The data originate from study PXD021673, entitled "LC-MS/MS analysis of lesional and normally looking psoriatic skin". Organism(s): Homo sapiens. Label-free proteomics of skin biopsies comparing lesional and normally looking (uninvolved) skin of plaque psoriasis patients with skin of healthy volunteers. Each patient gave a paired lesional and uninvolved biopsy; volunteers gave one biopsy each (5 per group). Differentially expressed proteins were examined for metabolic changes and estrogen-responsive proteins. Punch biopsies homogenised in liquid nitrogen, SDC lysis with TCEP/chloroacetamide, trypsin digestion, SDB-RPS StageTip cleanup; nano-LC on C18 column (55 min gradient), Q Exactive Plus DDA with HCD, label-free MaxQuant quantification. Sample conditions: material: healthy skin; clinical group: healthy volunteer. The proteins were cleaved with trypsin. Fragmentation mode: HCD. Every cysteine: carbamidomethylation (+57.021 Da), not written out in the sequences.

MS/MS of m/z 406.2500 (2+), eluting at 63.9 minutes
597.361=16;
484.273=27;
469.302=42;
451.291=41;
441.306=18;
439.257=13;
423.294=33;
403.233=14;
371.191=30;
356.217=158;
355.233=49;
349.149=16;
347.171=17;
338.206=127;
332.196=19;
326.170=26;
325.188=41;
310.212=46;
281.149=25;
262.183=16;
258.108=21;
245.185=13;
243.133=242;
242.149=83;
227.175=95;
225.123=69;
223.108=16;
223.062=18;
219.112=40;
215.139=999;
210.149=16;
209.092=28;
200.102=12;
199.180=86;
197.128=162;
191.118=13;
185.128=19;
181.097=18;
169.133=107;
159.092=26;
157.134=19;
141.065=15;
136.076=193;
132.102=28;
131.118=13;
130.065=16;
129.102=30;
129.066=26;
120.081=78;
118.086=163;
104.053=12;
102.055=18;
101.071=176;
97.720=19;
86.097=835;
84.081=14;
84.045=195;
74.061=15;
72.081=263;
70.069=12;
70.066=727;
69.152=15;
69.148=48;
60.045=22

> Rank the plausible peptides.
ELLLQPV (prob. 0.95)

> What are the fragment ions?
y2 at 215.139, immonium L/I at 86.097, immonium P at 70.066, immonium V at 72.081, b2 at 243.133, immonium E-H2O at 84.045, immonium Q at 101.071, y1 at 118.086, y2-H2O at 197.128, b3 at 356.217, b3-H2O at 338.206, internal LL at 227.175, internal LL-CO at 199.180, internal LQ at 242.149, b2-H2O at 225.123, internal LLQ at 355.233, b4 at 469.302, b4-H2O at 451.291, y3-H2O at 325.188, y3-NH3 at 326.170, a4 at 441.306, a1 at 102.055, b5 at 597.361, y4-NH3 at 439.257

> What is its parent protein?
Actin-related protein 2/3 complex subunit 4 (ARPC4, P59998), residues 45 to 51.

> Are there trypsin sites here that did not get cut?
Missed sites: 0.

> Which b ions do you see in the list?
b2, b3, b4 and b5.